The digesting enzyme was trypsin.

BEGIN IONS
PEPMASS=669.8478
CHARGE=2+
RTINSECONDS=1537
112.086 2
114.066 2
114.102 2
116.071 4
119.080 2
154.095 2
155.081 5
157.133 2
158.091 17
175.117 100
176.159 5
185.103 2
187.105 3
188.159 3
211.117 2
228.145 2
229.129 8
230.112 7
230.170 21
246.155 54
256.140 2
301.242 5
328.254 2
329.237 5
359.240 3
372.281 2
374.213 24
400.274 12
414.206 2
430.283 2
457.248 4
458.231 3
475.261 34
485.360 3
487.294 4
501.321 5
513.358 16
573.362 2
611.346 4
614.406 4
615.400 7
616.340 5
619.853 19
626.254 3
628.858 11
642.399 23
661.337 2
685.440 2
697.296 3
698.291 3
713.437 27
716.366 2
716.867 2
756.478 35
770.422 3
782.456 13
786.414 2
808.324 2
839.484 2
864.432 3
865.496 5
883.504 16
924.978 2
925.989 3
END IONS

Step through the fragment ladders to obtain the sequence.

With a charge of 2+, the precursor at m/z 669.8478 amounts to 1337.681 Da as a neutral molecule.

Starting from water plus a proton (19.018), the y series reads from the C-terminus:
y1 175.117: +156.099 = R
y2 246.155: +71.038 = A
y3 374.213: +128.058 = Q
y4 475.261: +101.048 = T
y5 626.254: +150.993 = C(+47.98)
y6 697.296: +71.042 = A
Taking the last y ion from MH+ leaves 641.39 = a gap of unknown composition

b series, N-terminal end first, starting from the mass of a proton (1.007):
b1 329.237: +328.230 = V with the terminal +229.16
b2 400.274: +71.037 = A
b3 513.358: +113.084 = L/I
b4 642.399: +129.041 = E
b5 713.437: +71.038 = A
b6 864.432: +150.995 = C(+47.98)

The match is the peptide (+229.16)-VALEAC(+47.98)TQAR. Its calculated mass is 1337.681 Da. The mass differences alone cannot distinguish L from I.

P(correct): 90%
Annotated peaks: 175.117 = y1, 246.155 = y2, 475.261 = y4, 713.437 = b5, 374.213 = y3, 642.399 = b4, 230.170 = whole tag, 158.091 = y1-NH3, 513.358 = b3, 400.274 = b2, 229.129 = y2-NH3, 230.112 = int TQ, 329.237 = b1, 301.242 = a1, 457.248 = y4-H2O, 614.406 = a4, 485.360 = a3, 864.432 = b6, 626.254 = y5, 458.231 = y4-NH3, 697.296 = y6, 372.281 = a2, 228.145 = y2-H2O, 661.337 = parent-NH3++, 808.324 = y7-H2O, 685.440 = a5, 112.086 = R-NH3 immonium